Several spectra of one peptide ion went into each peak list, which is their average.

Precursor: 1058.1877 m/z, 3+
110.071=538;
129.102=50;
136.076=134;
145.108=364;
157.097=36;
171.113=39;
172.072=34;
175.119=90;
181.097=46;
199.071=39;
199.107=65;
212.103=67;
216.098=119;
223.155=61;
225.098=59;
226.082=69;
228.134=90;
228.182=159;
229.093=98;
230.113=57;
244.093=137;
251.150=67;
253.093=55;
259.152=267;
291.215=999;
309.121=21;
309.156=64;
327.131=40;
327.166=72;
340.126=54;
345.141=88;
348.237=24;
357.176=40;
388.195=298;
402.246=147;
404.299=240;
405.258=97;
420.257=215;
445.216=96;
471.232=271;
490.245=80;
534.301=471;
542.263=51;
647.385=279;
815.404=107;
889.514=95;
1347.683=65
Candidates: {"[iTRAQ4plex]-NETPTQTNEITSDHLNTQDEIINEK[iTRAQ4plex]": "90%"}
PTMs: an iTRAQ 4-plex tag on the N-terminus and an iTRAQ 4-plex tag on K25
Chemical formula: C126[13C]6H214N36[15N]2O52
Calculated mass: 3171.5411 Da
Matched intensity: 82%
Cleavages seen: 9 of 24
Residues whose order the peaks leave open: T3-Q6, T7-L15, N16-D19, E20-I21
Peak annotations: immonium H (110.071), intact tag (145.108), int. TP-CO (171.113), int. TP-H2O (181.097), int. TP (199.107), int. TQ-H2O (212.103), int. TN (216.098), int. HL-CO (223.155), int. DH-CO (225.098), int. NE-H2O (226.082), int. LN (228.134), int. TQ (230.113), int. NE (244.093), int. HL (251.150), int. DH (253.093), b1+ (259.152), y1+ (291.215), int. PTQ-H2O (309.156), int. TNE-H2O (327.131), int. PTQ (327.166), int. SDH (340.126), int. TNE (345.141), int. NEI (357.176), b2+ (388.195), y2-H2O+ (402.246), y2+ (420.257), b3-H2O+ (471.232), y3+ (534.301), int. PTQTN (542.263), y4+ (647.385), b6+ (815.404), y6+ (889.514), y10+ (1347.683)

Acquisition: Sample source (organism): Plasmodium falciparum. How were the ions fragmented? By HCD.